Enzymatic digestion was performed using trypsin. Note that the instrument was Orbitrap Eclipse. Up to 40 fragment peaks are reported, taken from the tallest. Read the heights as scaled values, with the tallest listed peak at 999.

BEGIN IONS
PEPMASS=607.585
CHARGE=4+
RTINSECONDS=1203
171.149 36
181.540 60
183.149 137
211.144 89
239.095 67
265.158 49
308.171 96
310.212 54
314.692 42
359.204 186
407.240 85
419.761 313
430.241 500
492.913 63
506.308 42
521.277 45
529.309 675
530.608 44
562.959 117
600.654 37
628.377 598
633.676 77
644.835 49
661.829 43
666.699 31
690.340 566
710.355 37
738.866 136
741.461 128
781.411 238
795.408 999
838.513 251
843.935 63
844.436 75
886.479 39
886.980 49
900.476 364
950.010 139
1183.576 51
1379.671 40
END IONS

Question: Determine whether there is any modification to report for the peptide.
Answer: Reportable modification: yes; carbamidomethylation on C11.

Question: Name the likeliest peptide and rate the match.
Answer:
* GLHVVEIREEC(cam)GPLPIVVASPR | 99%

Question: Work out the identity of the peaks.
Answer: 183.149 (int(PL-CO)), 211.144 (int(PL)), 265.158 (y5 2+), 308.171 (b3), 310.212 (int(PIV)), 314.692 (y6 2+), 359.204 (y3), 407.240 (b4), 419.761 (y8 2+), 430.241 (y4), 492.913 (b13 3+), 506.308 (b5), 529.309 (y5), 530.608 (b14 3+), 562.959 (b15 3+), 600.654 (b16 3+), 628.377 (y6), 633.676 (b17 3+), 661.829 (b11 2+), 666.699 (b18 3+), 690.340 (b12 2+), 738.866 (b13 2+), 741.461 (y7), 795.408 (b14 2+), 838.513 (y8), 843.935 (b15 2+), 844.436 (b15 2+ M+1), 900.476 (b16 2+), 950.010 (b17 2+), 1379.671 (b12)

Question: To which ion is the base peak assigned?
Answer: The ion at m/z 795.408 is b14 2+, corresponding to the first 14 residues (GLHVVEIREECGPL), charge 2+.

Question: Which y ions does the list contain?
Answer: y3, y4, y5, y6, y7 and y8.

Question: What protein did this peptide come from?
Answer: Small ribosomal subunit protein uS5m (MRPS5, P82675), residues 367 to 388.

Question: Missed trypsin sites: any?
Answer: The count is 1, after R8.